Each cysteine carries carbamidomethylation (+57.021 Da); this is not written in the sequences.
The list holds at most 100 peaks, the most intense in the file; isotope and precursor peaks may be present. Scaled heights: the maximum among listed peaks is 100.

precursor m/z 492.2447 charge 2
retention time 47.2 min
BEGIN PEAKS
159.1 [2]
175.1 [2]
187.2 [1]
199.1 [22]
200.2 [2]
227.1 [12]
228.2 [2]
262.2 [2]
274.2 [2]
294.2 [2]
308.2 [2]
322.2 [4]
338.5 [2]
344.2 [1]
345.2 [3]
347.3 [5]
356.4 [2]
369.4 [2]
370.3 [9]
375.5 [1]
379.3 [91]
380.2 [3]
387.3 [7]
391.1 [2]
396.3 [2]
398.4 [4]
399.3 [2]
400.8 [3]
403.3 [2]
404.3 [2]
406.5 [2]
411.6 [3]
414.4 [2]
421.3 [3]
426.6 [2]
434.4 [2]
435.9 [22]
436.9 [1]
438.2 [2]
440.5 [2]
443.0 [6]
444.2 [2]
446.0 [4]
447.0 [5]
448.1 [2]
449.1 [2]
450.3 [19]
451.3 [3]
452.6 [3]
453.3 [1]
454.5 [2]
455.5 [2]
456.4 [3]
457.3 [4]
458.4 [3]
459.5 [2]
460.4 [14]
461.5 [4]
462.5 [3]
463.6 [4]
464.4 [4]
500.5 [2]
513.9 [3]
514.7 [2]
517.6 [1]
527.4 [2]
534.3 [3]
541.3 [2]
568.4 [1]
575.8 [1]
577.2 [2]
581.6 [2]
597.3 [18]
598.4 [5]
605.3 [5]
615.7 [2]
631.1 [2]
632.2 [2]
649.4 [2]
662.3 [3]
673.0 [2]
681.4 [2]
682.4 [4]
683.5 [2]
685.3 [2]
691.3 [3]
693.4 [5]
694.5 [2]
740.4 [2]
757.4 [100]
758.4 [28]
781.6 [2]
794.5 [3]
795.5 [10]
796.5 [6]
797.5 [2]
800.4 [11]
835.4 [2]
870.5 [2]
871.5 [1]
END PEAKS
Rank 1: LICM[+15.9949]AGFR (prob. 99%)
Elemental formula: C42H70N12O11S2
Intensity explained: 60%
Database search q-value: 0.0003
Protein match: 2,3-bisphosphoglycerate-independent phosphoglycerate mutase (gpmI, Q5ZZU2)
Protein positions: 322-329
Species: Mesomycoplasma hyopneumoniae
Order not shown by the fragments: none
Fragment annotation:
175.1 → y1
322.2 → y2
379.3 → y3
450.3 → y4
597.3 → y5
757.4 → y6
435.9 → y7++
227.1 → b2
387.3 → b3
534.3 → b4
605.3 → b5
662.3 → b6
199.1 → a2
380.2 → y3 M+1
451.3 → y4 M+1
598.4 → y5 M+1
758.4 → y6 M+1

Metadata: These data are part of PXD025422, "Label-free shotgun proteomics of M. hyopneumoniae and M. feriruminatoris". The study covers Mesomycoplasma hyopneumoniae 232 and Mycoplasma feriruminatoris. Sample conditions: strain: 232; material: cells; medium: Hayflick medium without glucose with 0.5% sodium pyruvate; time: 48 h growth. The enzyme used for digestion was trypsin. Instrument: LTQ Orbitrap Velos, CID. Fragment m/z values are accurate only to about 0.5.